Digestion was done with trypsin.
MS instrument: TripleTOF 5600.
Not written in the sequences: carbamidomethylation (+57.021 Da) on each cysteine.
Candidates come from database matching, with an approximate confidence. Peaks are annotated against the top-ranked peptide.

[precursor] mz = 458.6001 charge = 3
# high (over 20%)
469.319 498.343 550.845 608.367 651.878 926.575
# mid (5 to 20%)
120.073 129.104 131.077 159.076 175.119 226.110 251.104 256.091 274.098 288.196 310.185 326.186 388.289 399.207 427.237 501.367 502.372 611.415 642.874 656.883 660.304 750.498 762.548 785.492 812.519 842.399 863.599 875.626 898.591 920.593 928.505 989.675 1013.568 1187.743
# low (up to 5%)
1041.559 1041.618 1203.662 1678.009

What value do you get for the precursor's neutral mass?
1372.778 Da = 3 × (m/z − 1.00728).

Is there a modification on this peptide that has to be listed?
The answer is no.

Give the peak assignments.
y_10^2+ = 608.367; y_11^2+ = 651.878; y_9^2+ = 550.845; y_8^2+ = 469.319; y_4 = 498.343; y_6-NH3 = 750.498; y_5 = 611.415; y_11-H2O^2+ = 642.874; y_1 = 175.119; b_2 = 159.076; b_3-H2O = 256.091; y_7-NH3 = 863.599; y_8-NH3 = 920.593

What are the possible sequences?
ASDYGIRLPILR - 99%

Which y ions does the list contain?
y1, y4, y5, y8, y9, y10 and y11.

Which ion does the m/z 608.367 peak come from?
The ion y_10^2+ gives the peak at m/z 608.367; it corresponds to the last 10 residues (DYGIRLPILR), charge 2+.